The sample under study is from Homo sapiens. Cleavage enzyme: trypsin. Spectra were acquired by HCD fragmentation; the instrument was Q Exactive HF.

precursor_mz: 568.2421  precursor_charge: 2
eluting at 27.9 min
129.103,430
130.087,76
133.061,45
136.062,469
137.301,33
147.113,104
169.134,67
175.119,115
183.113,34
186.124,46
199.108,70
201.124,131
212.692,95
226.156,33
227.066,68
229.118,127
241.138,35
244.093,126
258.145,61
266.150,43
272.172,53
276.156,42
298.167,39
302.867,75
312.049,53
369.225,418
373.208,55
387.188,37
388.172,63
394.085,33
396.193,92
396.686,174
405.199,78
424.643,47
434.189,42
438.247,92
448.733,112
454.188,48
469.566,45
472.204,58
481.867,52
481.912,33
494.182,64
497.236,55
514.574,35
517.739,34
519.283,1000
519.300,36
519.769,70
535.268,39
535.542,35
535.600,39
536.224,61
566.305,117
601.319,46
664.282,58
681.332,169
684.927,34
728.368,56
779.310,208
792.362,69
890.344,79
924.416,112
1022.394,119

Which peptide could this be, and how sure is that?
LDQDQS[Phospho]PPR
Reliability: 99%
Other possibilities: n/a

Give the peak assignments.
m/z 175.12: y1
m/z 201.12: a2
m/z 229.12: b2
m/z 272.17: y2
m/z 369.23: y3
m/z 405.20: y7-98^2
m/z 438.25: y4-98
m/z 454.19: y7^2
m/z 472.20: b4
m/z 536.22: y4
m/z 566.31: y5-98
m/z 664.28: y5
m/z 681.33: y6-98
m/z 779.31: y6
m/z 890.34: y7-17
m/z 924.42: y8-98
m/z 1022.39: y8

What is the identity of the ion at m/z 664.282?
mz=664.282; ion=y5; description=the last 5 residues (QSPPR), charge 1+

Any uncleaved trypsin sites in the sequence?
None were missed.